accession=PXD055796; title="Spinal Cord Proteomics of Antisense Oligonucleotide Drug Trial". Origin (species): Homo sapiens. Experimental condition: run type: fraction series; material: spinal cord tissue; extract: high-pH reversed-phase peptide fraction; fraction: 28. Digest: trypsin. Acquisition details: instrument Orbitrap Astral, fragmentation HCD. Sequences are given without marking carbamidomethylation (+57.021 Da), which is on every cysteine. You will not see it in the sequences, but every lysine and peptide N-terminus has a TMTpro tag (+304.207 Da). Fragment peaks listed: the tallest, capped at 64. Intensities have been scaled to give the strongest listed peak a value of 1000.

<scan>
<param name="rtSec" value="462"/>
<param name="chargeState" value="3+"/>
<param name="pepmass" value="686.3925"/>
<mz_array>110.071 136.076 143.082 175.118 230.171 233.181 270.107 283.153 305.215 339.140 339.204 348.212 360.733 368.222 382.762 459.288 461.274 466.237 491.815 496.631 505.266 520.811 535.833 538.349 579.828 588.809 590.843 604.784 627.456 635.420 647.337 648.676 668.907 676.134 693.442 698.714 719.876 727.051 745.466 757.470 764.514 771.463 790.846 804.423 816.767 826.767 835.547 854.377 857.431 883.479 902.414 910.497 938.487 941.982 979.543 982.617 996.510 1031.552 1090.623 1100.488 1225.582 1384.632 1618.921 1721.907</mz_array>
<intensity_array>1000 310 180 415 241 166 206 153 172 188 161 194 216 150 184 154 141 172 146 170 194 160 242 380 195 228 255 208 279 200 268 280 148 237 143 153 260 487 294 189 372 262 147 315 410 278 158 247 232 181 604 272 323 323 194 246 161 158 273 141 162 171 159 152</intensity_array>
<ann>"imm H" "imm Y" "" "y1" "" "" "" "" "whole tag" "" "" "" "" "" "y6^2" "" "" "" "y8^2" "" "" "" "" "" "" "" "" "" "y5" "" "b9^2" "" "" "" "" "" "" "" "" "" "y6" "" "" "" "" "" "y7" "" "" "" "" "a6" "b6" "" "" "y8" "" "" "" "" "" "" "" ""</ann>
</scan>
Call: YVGGQEHFAHLLILR
Posterior probability: 0.90
Modifications: only the fixed ones
Formula: C90[13C]7H150N24[15N]2O23
Calculated monoisotopic mass: 2056.1543 Da
Precursor mass error: +0.7 ppm
Matched intensity: 27%
Cleavages seen: 6 of 14
Taxon: Homo sapiens
Order not fixed by the main ion series: Y1-E6